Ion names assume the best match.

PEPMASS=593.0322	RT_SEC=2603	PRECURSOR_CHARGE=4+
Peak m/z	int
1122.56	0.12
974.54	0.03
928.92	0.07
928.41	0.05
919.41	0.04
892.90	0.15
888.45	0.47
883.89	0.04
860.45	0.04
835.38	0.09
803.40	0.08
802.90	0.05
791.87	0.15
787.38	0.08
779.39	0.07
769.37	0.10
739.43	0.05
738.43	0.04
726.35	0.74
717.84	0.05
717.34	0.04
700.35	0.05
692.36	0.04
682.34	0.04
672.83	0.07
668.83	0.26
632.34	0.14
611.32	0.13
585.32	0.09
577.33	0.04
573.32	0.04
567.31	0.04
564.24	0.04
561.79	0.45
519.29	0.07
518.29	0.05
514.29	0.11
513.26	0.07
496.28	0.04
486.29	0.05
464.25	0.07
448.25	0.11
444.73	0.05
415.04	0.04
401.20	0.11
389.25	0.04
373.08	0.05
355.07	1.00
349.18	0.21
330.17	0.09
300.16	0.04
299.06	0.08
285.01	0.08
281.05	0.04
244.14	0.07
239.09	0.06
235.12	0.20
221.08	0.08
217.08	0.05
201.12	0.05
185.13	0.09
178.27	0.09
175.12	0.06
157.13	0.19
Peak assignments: y1 = 175.12 | y3 = 349.18 | y4 = 448.25 | y5 = 519.29 | y9 = 888.45 | y9^2 = 444.73 | y10^2 = 513.26 | y11 = 1122.56 | y11^2 = 561.79 | y12^2 = 611.32 | y13^2 = 668.83 | y14^2 = 726.35 | y15^2 = 791.87 | y16^2 = 835.38 | y17^2 = 892.90 | y18^2 = 928.41 | b2 = 185.13 | b4 = 401.20 | b5 = 514.29 | b6 = 585.32 | b7 = 700.35 | b8 = 787.38 | y2-18 = 244.14 | y14-18^2 = 717.34 | y14-17^2 = 717.84 | y17-18^2 = 883.89 | y18-18^2 = 919.41 | b5-18 = 496.28 | b6-18 = 567.31 | b7-18 = 682.34 | b8-18 = 769.37 | a2 = 157.13 | a5 = 486.29 | int(TD) = 217.08 | int(PH) = 235.12 | int(DLA) = 300.16 | int(LTD) = 330.17 | y18^2 iso1 = 928.92
Sequence: ALTDLADSMDDVPHPNASAVSSR [99%]
Formula: C97H157N29O38S
Calculated monoisotopic mass: 2368.0965 Da
Matched intensity: 66%
Bonds covered: 16 of 22
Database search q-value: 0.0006
Protein's organism: Saccharomyces cerevisiae
Order not fixed by the main ion series: A1-L2, T3-D4, P15-S18

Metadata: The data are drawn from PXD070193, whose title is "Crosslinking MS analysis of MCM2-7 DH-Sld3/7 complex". The sample analysed here came from Saccharomyces cerevisiae. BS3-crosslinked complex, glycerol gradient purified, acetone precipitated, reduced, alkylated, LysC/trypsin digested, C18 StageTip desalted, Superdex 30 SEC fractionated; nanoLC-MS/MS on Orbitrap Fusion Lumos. The sample: run type: fraction series; material: purified MCM2-7 double hexamer-Sld3/Sld7 protein complex; treatment: BS3 crosslinking; dose: 5 mM BS3; extract: tryptic peptides, size exclusion enriched crosslinked peptides; fraction: SEC fraction 8. The protease used was trypsin. These spectra were measured on Orbitrap Fusion Lumos.